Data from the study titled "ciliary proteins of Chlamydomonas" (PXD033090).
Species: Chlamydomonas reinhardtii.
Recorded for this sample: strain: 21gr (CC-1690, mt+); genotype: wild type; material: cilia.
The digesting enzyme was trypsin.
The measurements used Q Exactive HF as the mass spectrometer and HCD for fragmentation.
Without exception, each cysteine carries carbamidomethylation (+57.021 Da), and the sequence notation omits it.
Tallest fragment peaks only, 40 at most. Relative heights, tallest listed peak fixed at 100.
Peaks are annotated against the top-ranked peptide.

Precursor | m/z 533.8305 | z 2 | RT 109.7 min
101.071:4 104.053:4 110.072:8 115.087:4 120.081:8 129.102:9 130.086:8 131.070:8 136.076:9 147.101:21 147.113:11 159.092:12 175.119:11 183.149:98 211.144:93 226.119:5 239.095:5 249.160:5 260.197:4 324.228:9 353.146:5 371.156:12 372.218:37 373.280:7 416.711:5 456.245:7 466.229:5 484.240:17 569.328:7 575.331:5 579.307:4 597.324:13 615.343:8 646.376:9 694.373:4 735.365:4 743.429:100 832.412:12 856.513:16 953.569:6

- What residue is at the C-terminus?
  K, that is, lysine.

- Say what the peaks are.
  m/z 129.10: y1-H2O
m/z 130.09: y1-NH3
m/z 147.11: y1
m/z 183.15: a2
m/z 211.14: b2
m/z 260.20: y2
m/z 324.23: b3
m/z 371.16: internal PGSE
m/z 372.22: y7^2
m/z 373.28: y3
m/z 484.24: internal PGSEL
m/z 597.32: internal PGSELL
m/z 646.38: y6
m/z 694.37: b7
m/z 743.43: y7
m/z 856.51: y8
m/z 953.57: y9

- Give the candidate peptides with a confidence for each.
  LPLPGSELLK
How sure: 0.99